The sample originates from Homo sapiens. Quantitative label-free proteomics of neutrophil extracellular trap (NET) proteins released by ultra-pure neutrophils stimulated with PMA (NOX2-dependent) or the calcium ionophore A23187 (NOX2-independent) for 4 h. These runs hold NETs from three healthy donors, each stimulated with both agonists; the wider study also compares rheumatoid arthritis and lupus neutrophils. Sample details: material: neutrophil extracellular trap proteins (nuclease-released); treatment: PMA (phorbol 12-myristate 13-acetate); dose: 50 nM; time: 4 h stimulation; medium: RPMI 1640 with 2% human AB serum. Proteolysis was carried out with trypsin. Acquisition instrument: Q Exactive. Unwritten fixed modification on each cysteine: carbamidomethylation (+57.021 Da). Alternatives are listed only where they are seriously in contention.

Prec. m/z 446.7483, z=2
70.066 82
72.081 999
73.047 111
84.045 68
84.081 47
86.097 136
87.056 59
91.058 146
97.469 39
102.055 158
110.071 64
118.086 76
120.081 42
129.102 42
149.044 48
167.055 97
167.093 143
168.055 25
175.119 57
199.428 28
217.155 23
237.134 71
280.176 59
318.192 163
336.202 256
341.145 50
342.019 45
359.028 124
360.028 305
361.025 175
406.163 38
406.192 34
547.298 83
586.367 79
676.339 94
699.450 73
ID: HVVPNEVV
Match probability: 0.98
Next best: none
Formula: C40H65N11O12
Theoretical neutral mass: 891.4814 Da
Mass error: +0.7 ppm
Cleavages seen: 5 of 7
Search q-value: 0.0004
Peptide ends: one end was not made by the enzyme
Peak annotations:
  70.066 imm. P
  72.081 imm. V
  84.045 imm. E-H2O
  87.056 imm. N
  102.055 imm. E
  110.071 imm. H
  118.086 y(1)
  217.155 y(2)
  237.134 b(2)
  318.192 b(3)-H2O
  336.202 b(3)
  341.145 PNE internal
  547.298 b(5)
  676.339 b(6)